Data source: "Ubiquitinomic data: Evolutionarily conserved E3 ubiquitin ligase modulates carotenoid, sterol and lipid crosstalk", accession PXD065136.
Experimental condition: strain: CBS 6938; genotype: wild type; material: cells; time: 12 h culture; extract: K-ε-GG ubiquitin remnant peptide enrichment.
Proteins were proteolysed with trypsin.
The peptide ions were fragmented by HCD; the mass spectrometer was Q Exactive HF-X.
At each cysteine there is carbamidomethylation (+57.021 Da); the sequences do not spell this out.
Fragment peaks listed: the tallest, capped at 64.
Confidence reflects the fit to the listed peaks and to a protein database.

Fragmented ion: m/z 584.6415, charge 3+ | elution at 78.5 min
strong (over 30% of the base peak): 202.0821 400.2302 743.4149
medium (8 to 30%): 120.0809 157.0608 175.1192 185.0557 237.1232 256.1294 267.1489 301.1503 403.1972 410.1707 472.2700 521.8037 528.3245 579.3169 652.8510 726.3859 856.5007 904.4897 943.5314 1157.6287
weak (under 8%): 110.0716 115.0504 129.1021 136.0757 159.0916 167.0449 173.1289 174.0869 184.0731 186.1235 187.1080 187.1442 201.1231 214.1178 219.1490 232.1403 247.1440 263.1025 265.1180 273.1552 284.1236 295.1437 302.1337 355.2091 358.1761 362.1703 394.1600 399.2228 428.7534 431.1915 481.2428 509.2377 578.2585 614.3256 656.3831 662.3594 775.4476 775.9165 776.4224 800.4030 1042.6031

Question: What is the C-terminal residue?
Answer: Arginine [R].

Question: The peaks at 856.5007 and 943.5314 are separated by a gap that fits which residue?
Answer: The residue mass of serine (S) is 87.0320, which matches the gap of 87.0307.

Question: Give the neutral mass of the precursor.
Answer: 1750.903 Da, obtained as 3 × (m/z − 1.00728).

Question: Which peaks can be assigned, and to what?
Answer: imm. F = 120.0809, SI-CO internal = 173.1289, a2 = 174.0869, y1 = 175.1192, b2-H2O = 184.0731, b2-NH3 = 185.0557, NV-CO internal = 186.1235, VS internal = 187.1080, SI internal = 201.1231, b2 = 202.0821, NV internal = 214.1178, VF-CO internal = 219.1490, y2 = 232.1403, VF internal = 247.1440, FD internal = 263.1025, FF-CO internal = 267.1489, a3 = 273.1552, b3-NH3 = 284.1236, FF internal = 295.1437, b3 = 301.1503, DVS internal = 302.1337, FDV internal = 362.1703, y4 = 400.2302, FFD internal = 410.1707, y8++ = 428.7534, b4-NH3 = 431.1915, y9++ = 472.2700, VFFD internal = 509.2377, y10++ = 521.8037, y5 = 528.3245, b5-NH3 = 578.2585, y11++ = 579.3169, y12++ = 652.8510, y6 = 656.3831, y13++ = 726.3859, y7 = 743.4149, y14++ = 775.9165, y14++ iso1 = 776.4224, y8 = 856.5007, y9 = 943.5314, y10 = 1042.6031, y11 = 1157.6287

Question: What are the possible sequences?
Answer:
#1 SNVFFDVSISQKPAGR	near certain, 99%

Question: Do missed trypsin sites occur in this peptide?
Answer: The peptide contains none.

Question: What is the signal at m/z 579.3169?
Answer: The peak at m/z 579.3169 is y11++: the last 11 residues (DVSISQKPAGR), charge 2+.